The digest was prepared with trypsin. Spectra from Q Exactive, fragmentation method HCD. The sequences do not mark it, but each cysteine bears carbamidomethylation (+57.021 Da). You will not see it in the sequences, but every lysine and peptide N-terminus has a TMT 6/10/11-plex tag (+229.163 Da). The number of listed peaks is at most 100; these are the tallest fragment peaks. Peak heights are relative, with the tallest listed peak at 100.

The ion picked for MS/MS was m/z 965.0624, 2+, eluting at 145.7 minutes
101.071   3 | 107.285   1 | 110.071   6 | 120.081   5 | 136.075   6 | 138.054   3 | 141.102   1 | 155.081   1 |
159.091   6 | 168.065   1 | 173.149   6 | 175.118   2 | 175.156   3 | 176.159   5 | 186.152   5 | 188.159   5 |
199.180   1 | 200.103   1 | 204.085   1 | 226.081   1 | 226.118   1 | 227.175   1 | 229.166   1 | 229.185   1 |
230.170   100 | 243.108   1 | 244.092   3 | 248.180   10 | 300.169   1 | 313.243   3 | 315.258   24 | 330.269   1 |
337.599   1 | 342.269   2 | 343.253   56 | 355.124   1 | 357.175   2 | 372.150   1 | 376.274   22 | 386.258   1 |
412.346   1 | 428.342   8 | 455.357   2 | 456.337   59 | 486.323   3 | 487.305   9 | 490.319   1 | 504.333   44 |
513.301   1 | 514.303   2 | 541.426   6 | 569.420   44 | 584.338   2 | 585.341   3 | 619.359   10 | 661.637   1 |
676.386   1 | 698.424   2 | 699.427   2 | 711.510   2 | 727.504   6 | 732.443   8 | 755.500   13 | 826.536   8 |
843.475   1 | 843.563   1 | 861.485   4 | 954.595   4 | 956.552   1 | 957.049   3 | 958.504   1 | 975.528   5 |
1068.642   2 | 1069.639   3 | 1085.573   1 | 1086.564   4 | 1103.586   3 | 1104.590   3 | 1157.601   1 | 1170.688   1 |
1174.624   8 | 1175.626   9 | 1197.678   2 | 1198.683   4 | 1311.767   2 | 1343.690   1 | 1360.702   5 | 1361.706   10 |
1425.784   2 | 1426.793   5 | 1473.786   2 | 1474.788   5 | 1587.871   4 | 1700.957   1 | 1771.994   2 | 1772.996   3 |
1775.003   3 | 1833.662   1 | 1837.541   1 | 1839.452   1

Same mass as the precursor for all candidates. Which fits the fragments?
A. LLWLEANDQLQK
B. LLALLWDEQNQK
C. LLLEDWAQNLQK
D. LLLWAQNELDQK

D - LLLWAQNELDQK. Matching the b and y ions to the spectrum gives 9 for A, 7 for B, 9 for C and 19 for D.

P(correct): 99%
Annotated peaks:
101.071,Imm-Q
159.091,Imm-W
199.180,internal LL-CO
200.103,internal AQ
226.081,internal NE-H2O
227.175,internal LL
230.170,whole tag
243.108,internal QN
244.092,internal NE
300.169,internal LW
315.258,a1
343.253,b1
357.175,internal NEL
372.150,internal QNE
376.274,y1
428.342,a2
456.337,b2
486.323,y2-H2O
487.305,y2-NH3
504.333,y2
541.426,a3
569.420,b3
619.359,y3
727.504,a4
732.443,y4
755.500,b4
826.536,b5
843.475,y5-H2O
861.485,y5
954.595,b6
956.552,precursor-NH3 2+
958.504,y6-NH3
975.528,y6
1068.642,b7
1085.573,y7-H2O
1086.564,y7-NH3
1103.586,y7
1104.590,y7 isotope
1157.601,y8-NH3
1174.624,y8
1175.626,y8 isotope
1197.678,b8
1360.702,y9
1425.784,b10
1473.786,y10